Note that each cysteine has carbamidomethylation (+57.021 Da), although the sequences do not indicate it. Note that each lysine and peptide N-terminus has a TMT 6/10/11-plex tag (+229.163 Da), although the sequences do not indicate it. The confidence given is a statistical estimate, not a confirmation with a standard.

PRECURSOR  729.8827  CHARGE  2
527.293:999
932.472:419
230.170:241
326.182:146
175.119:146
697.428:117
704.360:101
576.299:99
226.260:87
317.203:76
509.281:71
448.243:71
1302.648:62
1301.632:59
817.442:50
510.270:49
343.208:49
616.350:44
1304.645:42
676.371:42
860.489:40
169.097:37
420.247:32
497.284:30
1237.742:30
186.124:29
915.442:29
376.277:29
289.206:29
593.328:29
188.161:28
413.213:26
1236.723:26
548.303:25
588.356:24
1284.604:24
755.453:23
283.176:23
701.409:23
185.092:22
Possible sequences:
- SMQQLDPSPAR (99%)
Molecular formula: C58[13C]4H104N17[15N]O20S
Calculated monoisotopic mass: 1457.7500 Da
Intensity explained: 77%
Bonds covered: 8 of 10
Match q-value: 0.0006
Protein: Kinetochore-associated protein DSN1 homolog (DSN1, Q9H410)
Protein's organism: Homo sapiens
Measured neutral mass: 1457.751 Da
Residues whose order the peaks leave open: P7-S8, P9-A10
Assignments: 169.097 (PA internal), 175.119 (y_1), 185.092 (PS internal), 230.170 (intact tag), 289.206 (a_1), 317.203 (b_1), 326.182 (y_3-NH3), 343.208 (y_3), 413.213 (y_4-NH3), 420.247 (a_2), 448.243 (b_2), 509.281 (y_5-H2O), 510.270 (y_5-NH3), 527.293 (y_5), 548.303 (a_3), 576.299 (b_3), 704.360 (b_4), 817.442 (b_5), 915.442 (b_6-NH3), 932.472 (b_6)

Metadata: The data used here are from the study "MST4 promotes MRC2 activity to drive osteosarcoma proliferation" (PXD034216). The sample originates from Homo sapiens. Enzyme: trypsin. The instrument was Orbitrap Fusion, and the fragmentation method was HCD.